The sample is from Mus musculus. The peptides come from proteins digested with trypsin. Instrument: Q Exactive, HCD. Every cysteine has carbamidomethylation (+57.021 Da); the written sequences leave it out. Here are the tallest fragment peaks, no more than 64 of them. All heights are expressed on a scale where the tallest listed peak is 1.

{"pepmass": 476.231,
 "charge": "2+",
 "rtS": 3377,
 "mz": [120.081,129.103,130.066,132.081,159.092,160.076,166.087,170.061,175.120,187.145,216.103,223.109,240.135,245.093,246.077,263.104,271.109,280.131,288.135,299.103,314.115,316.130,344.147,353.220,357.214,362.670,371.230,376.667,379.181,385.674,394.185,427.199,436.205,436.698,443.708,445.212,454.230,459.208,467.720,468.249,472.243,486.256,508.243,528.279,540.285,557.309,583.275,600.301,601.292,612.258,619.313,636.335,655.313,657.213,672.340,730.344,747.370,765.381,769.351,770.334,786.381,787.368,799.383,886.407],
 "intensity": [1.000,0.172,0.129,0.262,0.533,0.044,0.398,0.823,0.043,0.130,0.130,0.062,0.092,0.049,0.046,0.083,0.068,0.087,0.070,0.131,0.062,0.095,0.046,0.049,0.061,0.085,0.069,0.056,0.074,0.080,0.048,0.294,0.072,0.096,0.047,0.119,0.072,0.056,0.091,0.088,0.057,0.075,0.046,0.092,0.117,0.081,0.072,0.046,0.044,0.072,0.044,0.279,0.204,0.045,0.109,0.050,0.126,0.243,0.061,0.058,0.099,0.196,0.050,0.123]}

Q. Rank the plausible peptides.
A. WEKLDNF, 99%

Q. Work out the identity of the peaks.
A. 166.087 is y1 +F, 280.131 is y2 +N, 508.243 is y4 +LD, 636.335 is y5 +K, 765.381 is y6 +E, 316.130 is b2 +WE, 557.309 is b4 +KL, 672.340 is b5 +D, 786.381 is b6 +N, 263.104 is y2-17, 619.313 is y5-17, 747.370 is y6-18, 427.199 is b3-17, 540.285 is b4-17, 655.313 is b5-17, 769.351 is b6-17, 288.135 is a2, 467.720 is precursor-17^2, 353.220 is int. EKL-18, 357.214 is int. KLD, 371.230 is int. EKL, 486.256 is int. EKLD, 120.081 is immonium F, 159.092 is immonium W